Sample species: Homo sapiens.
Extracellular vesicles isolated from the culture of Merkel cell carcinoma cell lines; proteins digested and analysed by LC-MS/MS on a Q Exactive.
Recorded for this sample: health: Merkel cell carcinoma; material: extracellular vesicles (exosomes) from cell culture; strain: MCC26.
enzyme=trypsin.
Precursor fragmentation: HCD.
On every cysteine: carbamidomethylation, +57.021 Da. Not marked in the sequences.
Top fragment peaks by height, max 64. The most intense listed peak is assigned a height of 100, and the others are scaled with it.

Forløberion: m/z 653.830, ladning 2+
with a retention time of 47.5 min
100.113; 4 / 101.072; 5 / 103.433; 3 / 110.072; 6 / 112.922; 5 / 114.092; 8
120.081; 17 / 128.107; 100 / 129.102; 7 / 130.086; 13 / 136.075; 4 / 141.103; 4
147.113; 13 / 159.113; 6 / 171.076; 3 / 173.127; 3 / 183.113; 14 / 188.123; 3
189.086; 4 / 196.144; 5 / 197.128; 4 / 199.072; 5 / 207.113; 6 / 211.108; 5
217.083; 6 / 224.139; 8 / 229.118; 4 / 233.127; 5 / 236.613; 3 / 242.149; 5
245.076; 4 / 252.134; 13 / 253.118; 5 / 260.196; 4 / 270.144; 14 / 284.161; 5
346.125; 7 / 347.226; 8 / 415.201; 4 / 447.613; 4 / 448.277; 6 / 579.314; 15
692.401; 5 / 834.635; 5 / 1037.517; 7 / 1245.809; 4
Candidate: [Acetyl]-INTDEIMTSLK
Confidence in the match: confident, 99%
Could also be: none close
Elemental formula: C55H95N13O21S; Calculated monoisotopic mass: 1305.6486 Da; Cleavages seen: 7 of 10; Residues whose order the peaks leave open: I1-N2, T3-E5
Fragment ions:
100.113; 4 "?" / 101.072; 5 "?" / 103.433; 3 "?" / 110.072; 6 "?" / 112.922; 5 "?" / 114.092; 8 "?"
120.081; 17 "?" / 128.107; 100 "a1" / 129.102; 7 "y1-H2O" / 130.086; 13 "y1-NH3" / 136.075; 4 "?" / 141.103; 4 "?"
147.113; 13 "y1" / 159.113; 6 "?" / 171.076; 3 "int(TS-H2O)" / 173.127; 3 "?" / 183.113; 14 "?" / 188.123; 3 "?"
189.086; 4 "int(TS)" / 196.144; 5 "?" / 197.128; 4 "?" / 199.072; 5 "int(TD-H2O)" / 207.113; 6 "?" / 211.108; 5 "?"
217.083; 6 "int(TD)" / 224.139; 8 "?" / 229.118; 4 "?" / 233.127; 5 "?" / 236.613; 3 "?" / 242.149; 5 "a2"
245.076; 4 "int(DE)" / 252.134; 13 "b2-H2O" / 253.118; 5 "b2-NH3" / 260.196; 4 "y2" / 270.144; 14 "b2" / 284.161; 5 "?"
346.125; 7 "int(TDE)" / 347.226; 8 "y3" / 415.201; 4 "?" / 447.613; 4 "?" / 448.277; 6 "y4" / 579.314; 15 "y5"
692.401; 5 "y6" / 834.635; 5 "?" / 1037.517; 7 "y9" / 1245.809; 4 "?"